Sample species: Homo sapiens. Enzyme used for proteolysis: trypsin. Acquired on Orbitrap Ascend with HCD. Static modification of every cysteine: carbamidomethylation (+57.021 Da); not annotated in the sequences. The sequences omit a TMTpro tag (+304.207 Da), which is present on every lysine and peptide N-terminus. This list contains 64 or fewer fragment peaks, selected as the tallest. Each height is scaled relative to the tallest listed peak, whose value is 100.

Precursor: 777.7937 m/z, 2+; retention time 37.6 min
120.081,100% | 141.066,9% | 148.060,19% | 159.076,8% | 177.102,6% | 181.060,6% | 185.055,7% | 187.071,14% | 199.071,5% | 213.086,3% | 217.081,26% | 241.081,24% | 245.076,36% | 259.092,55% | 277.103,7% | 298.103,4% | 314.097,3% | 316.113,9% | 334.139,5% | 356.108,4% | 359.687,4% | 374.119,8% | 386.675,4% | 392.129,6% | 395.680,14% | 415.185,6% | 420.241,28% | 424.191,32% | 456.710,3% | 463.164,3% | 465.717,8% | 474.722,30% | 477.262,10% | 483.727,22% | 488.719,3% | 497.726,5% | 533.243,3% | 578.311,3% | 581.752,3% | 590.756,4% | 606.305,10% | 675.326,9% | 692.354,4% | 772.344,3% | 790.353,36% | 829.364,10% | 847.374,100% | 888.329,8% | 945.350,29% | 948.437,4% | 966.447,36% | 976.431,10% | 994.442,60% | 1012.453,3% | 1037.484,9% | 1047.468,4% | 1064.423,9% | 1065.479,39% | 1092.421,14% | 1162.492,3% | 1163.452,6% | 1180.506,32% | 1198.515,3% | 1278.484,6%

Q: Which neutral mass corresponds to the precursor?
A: Computed: 1553.573 Da. Method: (m/z − 1.00728) × 2.

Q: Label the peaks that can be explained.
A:
120.081	imm. F
148.060	y1
159.076	internal GE-28
187.071	internal GE
217.081	internal DE-28
245.076	internal DE
259.092	y2-18
277.103	y2
298.103	internal ADE-18
316.113	internal ADE
334.139	internal FAD
374.119	y3-18
392.129	y3
420.241	b1
463.164	y4
477.262	b2
578.311	a3
606.305	b3
675.326	b4-98
790.353	b5-98
847.374	b6-98
888.329	b5
945.350	b6
994.442	b7-98
1064.423	a7
1065.479	b8-98
1092.421	b7
1163.452	b8
1180.506	b9-98
1278.484	b9

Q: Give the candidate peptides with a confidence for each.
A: DGES[Phospho]DGFADEE, probability 99%

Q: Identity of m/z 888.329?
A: mz=888.329; ion=b5; description=the first 5 residues (DGESD), charge 1+

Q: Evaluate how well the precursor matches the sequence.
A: Theory gives m/z 777.7938; the error is then -0.2 ppm.